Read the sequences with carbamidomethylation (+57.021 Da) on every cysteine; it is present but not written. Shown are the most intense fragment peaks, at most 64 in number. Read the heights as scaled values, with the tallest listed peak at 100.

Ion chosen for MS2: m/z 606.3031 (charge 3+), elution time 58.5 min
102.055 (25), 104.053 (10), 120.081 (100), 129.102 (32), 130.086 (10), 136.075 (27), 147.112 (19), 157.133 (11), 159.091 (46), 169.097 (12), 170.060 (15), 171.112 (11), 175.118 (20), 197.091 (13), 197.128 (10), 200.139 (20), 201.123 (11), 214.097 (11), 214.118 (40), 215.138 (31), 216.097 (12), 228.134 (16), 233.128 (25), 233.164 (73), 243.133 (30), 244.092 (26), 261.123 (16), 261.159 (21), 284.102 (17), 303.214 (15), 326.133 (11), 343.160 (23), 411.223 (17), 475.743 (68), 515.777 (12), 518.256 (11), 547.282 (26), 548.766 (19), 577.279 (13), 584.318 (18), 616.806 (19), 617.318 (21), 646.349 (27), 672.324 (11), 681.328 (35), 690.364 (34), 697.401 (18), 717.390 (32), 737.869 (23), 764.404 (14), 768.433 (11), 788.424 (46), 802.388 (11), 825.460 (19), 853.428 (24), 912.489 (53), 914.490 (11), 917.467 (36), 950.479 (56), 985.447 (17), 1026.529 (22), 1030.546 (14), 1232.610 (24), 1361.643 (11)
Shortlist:
1) VNELESDLEAAVEDRK	secure, 99%
PTMs: none
Chemical formula: C75H125N21O31
Bonds covered: 13 of 15
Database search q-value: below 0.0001
Precursor neutral mass: 1815.887 Da
Stretches of unproven order: V1-N2, E13-D14
What each peak is: 788.424 is y7, 214.118 is b2, 917.467 is y8, 681.328 is y12++, 717.390 is y6, 129.102 is y1-H2O, 646.349 is y5, 547.282 is y4, 102.055 is imm E, 1232.610 is y11, 343.160 is b3, 737.869 is y13++, 616.806 is y11++, 147.112 is y1, 303.214 is y2, 1030.546 is y9, 197.091 is b2-NH3, 515.777 is y9++, 1361.643 is y12, 802.388 is y14++, 326.133 is b3-NH3, 672.324 is b6, 130.086 is y1-NH3

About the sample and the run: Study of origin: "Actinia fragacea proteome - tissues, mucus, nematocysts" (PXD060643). Species sampled: Actinia fragacea. Sample details: material: nematocysts; extract: SDT buffer protein extract, trypsin digest. The enzyme used for digestion was trypsin. Data were collected on Q Exactive HF.